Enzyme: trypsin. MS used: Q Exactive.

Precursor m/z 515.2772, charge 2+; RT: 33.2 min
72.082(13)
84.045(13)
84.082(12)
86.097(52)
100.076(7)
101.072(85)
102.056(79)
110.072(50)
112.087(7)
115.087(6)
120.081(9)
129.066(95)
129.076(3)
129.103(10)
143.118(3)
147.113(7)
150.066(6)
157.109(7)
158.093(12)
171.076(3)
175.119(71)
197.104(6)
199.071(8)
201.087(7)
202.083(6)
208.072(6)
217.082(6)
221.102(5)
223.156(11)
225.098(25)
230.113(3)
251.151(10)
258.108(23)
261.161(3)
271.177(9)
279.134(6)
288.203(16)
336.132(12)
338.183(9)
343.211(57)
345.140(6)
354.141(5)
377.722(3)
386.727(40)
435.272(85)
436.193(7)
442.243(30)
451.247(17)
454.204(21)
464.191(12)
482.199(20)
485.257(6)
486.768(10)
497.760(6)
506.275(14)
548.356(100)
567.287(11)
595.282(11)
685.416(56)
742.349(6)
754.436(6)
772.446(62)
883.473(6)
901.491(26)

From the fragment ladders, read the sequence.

The 2+ precursor at m/z 515.2772 corresponds to a neutral mass of 1028.540 Da.

y-ion ladder, read starting at the C-terminus, from H2O plus a proton (19.018):
y1 175.119: +156.101 = R
y2 288.203: +113.084 = L/I
y3 435.272: +147.069 = F
y4 548.356: +113.084 = L/I
y5 685.416: +137.060 = H
y6 772.446: +87.030 = S
y7 901.491: +129.045 = E
From the last y ion up to MH+: 128.06 = a gap consistent with Q, or A + G

Start at 1.007 (a proton) and follow the b series from the N-terminus:
b? 129.066: +128.059 = a gap consistent with Q, or A + G
b? 258.108: +129.042 = E
b? 345.140: +87.032 = S
b? 482.199: +137.059 = H
b? 595.282: +113.083 = L/I
b? 742.349: +147.067 = F
From the last b ion to the whole peptide (MH+ - H2O): 269.19 = a gap consistent with L/I + R

Sequence with mass gaps: <128.059>ESHLFLR. I and L are not distinguished.

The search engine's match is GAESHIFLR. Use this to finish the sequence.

128.059: GA, 128.059 by calculation
The peptide's calculated mass is 1028.540 Da.

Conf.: very high
Annotation: {"84.045": "Imm-E-H2O", "86.097": "Imm-L/I", "101.072": "a2+", "102.056": "Imm-E", "110.072": "Imm-H", "112.087": "Imm-R-NH3", "120.081": "Imm-F", "129.066": "b2+", "157.109": "y1-H2O+", "158.093": "y1-NH3+", "175.119": "y1+", "197.104": "int. SH-CO", "199.071": "int. ES-H2O", "201.087": "int. AE", "217.082": "int. ES", "223.156": "int. HI-CO", "225.098": "int. SH", "230.113": "a3+", "251.151": "int. HI", "258.108": "b3+", "261.161": "int. IF", "271.177": "y2-NH3+", "288.203": "y2+", "336.132": "int. ESH-H2O", "338.183": "int. SHI", "343.211": "y5++", "345.140": "b4+", "354.141": "int. ESH", "377.722": "y6-H2O++", "386.727": "y6++", "435.272": "y3+", "442.243": "y7-H2O++", "451.247": "y7++", "454.204": "a5+", "464.191": "b5-H2O+", "482.199": "b5+", "486.768": "y8++", "506.275": "precursor-H2O++", "548.356": "y4+", "567.287": "a6+", "595.282": "b6+", "685.416": "y5+", "742.349": "b7+", "754.436": "y6-H2O+", "772.446": "y6+", "883.473": "y7-H2O+", "901.491": "y7+"}